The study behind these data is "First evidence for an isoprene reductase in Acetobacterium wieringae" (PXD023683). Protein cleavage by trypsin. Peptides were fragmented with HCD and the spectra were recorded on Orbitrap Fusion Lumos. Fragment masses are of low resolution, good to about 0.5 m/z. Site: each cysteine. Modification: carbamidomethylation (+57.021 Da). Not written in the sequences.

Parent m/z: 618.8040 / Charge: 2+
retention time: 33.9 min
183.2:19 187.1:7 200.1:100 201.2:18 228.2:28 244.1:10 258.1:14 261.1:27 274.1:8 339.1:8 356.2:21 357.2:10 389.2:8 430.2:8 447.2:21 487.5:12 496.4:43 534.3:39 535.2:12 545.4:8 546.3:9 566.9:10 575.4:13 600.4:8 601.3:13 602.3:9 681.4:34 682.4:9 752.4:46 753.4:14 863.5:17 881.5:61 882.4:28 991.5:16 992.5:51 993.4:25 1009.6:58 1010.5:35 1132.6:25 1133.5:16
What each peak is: [(200.1, "a2+"), (881.5, "y7+"), (1009.6, "y8+"), (992.5, "y8-NH3+"), (752.4, "y6+"), (496.4, "y8-H2O++"), (534.3, "y4+"), (1010.5, "y8+ iso1"), (681.4, "y5+"), (228.2, "b2+"), (882.4, "y7+ iso1"), (261.1, "y2+"), (993.4, "y8-NH3+ iso1"), (447.2, "y3+"), (356.2, "b3+"), (863.5, "y7-H2O+"), (991.5, "y8-H2O+"), (753.4, "y6+ iso1"), (535.2, "y4+ iso1"), (244.1, "y2-NH3+"), (682.4, "y5+ iso1"), (339.1, "b3-NH3+"), (430.2, "y3-NH3+")]
ID: NLQEAFSWNK, very strong
Mods: none | Theoretical neutral mass: 1235.5935 Da | Mass error: -0.0 ppm | Intensity explained: 77% | Measured neutral mass: 1235.593 Da